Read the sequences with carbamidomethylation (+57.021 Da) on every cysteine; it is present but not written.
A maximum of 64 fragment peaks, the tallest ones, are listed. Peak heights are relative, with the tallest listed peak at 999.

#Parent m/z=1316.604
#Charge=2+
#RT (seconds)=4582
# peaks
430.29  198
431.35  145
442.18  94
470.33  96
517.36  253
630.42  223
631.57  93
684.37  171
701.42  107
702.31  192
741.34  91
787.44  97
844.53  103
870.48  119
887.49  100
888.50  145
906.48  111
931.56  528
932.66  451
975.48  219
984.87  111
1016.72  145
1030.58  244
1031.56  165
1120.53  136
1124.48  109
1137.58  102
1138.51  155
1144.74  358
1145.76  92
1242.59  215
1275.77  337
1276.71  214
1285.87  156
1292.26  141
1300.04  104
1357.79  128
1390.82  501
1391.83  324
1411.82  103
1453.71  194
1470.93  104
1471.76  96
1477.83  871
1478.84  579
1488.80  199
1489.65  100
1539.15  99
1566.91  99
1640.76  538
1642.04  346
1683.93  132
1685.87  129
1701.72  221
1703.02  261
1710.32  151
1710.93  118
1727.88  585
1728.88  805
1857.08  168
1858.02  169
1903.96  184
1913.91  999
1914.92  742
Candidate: GGTNELFGESYSDMNVSDVLSPWK
Probability correct: 0.90
Modified residues: none
Calculated mass: 2631.1799 Da
Explained intensity: 69%
Bond coverage: 15 of 23
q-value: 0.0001
Protein match: Rhodanese domain-containing protein (Tb06.30P15.560, Q586G5)
Organism: Trypanosoma brucei
Measured neutral mass: 2631.193 Da
Assignments:
mz,ion
430.29,y3
442.18,b5-NH3
517.36,y4
630.42,y5
631.57,y5+i
701.42,b7-H2O
702.31,b7-NH3
844.53,y7
887.49,b9-H2O
888.50,b9-NH3
931.56,y8
975.48,b10-NH3
1030.58,y9
1031.56,y9+i
1137.58,b11-H2O
1138.51,b11-NH3
1144.74,y10
1145.76,y10+i
1242.59,b12
1275.77,y11
1276.71,y11+i
1357.79,b13
1390.82,y12
1391.83,y12+i
1477.83,y13
1478.84,y13+i
1488.80,b14
1489.65,b14+i
1640.76,y14
1701.72,b16
1710.93,y15-NH3
1727.88,y15
1857.08,y16
1858.02,y16+i
1903.96,b18
1913.91,y17
1914.92,y17+i

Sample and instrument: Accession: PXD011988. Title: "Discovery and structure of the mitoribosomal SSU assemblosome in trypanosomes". Sampled organism(s): Trypanosoma brucei brucei TREU927. Experimental condition: strain: TREU927; material: affinity-purified mitoribosomal small subunit assembly intermediate. The sample was digested using trypsin. Data were collected on LTQ Orbitrap Elite. MS2 resolution: low (0.5 m/z tolerance).